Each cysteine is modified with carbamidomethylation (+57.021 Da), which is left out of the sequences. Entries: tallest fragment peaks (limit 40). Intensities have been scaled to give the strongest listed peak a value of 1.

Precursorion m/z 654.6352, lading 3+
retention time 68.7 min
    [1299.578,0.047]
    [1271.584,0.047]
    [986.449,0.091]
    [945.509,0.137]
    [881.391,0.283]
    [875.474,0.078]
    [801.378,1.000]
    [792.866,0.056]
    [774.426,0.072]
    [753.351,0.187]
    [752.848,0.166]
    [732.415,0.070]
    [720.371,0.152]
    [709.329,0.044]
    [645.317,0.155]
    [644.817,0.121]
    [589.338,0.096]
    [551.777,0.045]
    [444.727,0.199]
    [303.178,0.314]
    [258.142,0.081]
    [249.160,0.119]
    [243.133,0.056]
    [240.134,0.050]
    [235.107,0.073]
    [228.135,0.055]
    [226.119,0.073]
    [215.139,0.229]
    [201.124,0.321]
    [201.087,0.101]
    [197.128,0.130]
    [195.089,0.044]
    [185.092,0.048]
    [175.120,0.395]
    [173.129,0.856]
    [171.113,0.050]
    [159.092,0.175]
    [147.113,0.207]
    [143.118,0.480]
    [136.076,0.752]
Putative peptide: SLCPSEWVDRWNEQR
Confidence in the match: 0.99
Modified residues: only the fixed ones
Formula: C84H124N26O27S
Theoretical neutral mass: 1960.8850 Da
Bond coverage: 9 of 14
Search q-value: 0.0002
Precursor neutral mass: 1960.884 Da
Stretches of unproven order: S1-L2, V8-D9, R10-E13
Peak assignments: 175.120 is y1 | 303.178 is y2 | 444.727 is y6^2 | 551.777 is y8^2 | 644.817 is y9^2 | 709.329 is y10^2 | 752.848 is y11^2 | 801.378 is y12^2 | 881.391 is y13^2 | 201.124 is b2 | 986.449 is y7-NH3 | 1271.584 is y9-NH3 | 792.866 is y12-NH3^2 | 173.129 is a2 | 185.092 is int PS | 159.092 is immonium W | 645.317 is y9^2 13C | 753.351 is y11^2 13C

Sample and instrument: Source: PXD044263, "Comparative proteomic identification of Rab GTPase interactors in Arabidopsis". The specimen is from Arabidopsis thaliana. Sample conditions: strain: Col-0; material: roots; treatment: naphthyl acetic acid; dose: 5 µM; time: 3 days after treatment (17 days growth); medium: 0.3x Murashige and Skoog, 1% sucrose, liquid; extract: anti-GFP co-immunoprecipitation of crosslinked microsomes. Enzyme: trypsin. MS used: Q Exactive.